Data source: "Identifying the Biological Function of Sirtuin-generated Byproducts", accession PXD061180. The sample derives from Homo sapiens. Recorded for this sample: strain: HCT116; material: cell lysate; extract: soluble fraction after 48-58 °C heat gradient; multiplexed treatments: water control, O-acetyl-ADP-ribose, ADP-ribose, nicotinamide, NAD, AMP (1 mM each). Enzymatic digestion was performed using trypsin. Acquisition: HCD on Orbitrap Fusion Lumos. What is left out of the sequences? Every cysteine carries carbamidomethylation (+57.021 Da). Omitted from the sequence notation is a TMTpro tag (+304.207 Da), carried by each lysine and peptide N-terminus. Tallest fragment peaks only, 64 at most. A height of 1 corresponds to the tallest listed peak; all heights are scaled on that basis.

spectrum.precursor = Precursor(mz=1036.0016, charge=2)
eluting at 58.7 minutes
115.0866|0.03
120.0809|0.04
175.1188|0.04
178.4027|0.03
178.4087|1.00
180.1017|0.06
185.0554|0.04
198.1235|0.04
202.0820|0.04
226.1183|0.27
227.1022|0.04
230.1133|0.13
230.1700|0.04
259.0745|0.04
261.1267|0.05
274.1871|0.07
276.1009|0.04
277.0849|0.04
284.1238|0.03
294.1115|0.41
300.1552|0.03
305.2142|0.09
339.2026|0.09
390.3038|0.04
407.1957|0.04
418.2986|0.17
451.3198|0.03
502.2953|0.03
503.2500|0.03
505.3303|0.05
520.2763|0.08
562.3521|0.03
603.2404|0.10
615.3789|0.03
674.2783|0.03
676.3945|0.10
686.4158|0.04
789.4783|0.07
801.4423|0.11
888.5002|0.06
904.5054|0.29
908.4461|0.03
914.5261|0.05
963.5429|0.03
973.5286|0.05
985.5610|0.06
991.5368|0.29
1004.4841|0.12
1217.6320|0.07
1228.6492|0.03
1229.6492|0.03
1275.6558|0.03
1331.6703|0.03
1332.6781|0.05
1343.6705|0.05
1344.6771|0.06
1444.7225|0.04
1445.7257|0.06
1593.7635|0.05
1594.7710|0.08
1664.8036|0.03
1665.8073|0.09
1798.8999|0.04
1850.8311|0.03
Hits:
#1 ISGNLDSPEGGFDAIM(+15.99)Q (confidence 0.99)
Elemental formula: C82[13C]7H140N20[15N]2O32S
Monoisotopic mass: 2069.9900 Da
Intensity explained: 43%
Backbone bonds with an ion: 12 of 16
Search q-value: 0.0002
Source protein: Integrin beta-1 (ITGB1, P05556)
Location: 241-257
Residues the ladder does not order: P8-E9, F12-D13, M16-Q17
Peak identities:
115.0866|0.03 (?)
120.0809|0.04 (imm(F))
175.1188|0.04 (?)
178.4027|0.03 (?)
178.4087|1.00 (?)
180.1017|0.06 (?)
185.0554|0.04 (?)
198.1235|0.04 (?)
202.0820|0.04 (?)
226.1183|0.27 (?)
227.1022|0.04 (?)
230.1133|0.13 (y2-64)
230.1700|0.04 (?)
259.0745|0.04 (?)
261.1267|0.05 (?)
274.1871|0.07 (?)
276.1009|0.04 (y2-18)
277.0849|0.04 (y2-17)
284.1238|0.03 (int. PEG)
294.1115|0.41 (y2)
300.1552|0.03 (int. DAI)
305.2142|0.09 (intact tag)
339.2026|0.09 (?)
390.3038|0.04 (a1)
407.1957|0.04 (y3)
418.2986|0.17 (b1)
451.3198|0.03 (?)
502.2953|0.03 (?)
503.2500|0.03 (?)
505.3303|0.05 (b2)
520.2763|0.08 (?)
562.3521|0.03 (b3)
603.2404|0.10 (int. PEGGFD)
615.3789|0.03 (?)
674.2783|0.03 (?)
676.3945|0.10 (b4)
686.4158|0.04 (?)
789.4783|0.07 (b5)
801.4423|0.11 (?)
888.5002|0.06 (?)
904.5054|0.29 (b6)
908.4461|0.03 (?)
914.5261|0.05 (?)
963.5429|0.03 (a7)
973.5286|0.05 (b7-18)
985.5610|0.06 (?)
991.5368|0.29 (b7)
1004.4841|0.12 (?)
1217.6320|0.07 (b9)
1228.6492|0.03 (?)
1229.6492|0.03 (?)
1275.6558|0.03 (?)
1331.6703|0.03 (b11)
1332.6781|0.05 (?)
1343.6705|0.05 (?)
1344.6771|0.06 (?)
1444.7225|0.04 (?)
1445.7257|0.06 (?)
1593.7635|0.05 (b13)
1594.7710|0.08 (b13+i)
1664.8036|0.03 (b14)
1665.8073|0.09 (?)
1798.8999|0.04 (?)
1850.8311|0.03 (?)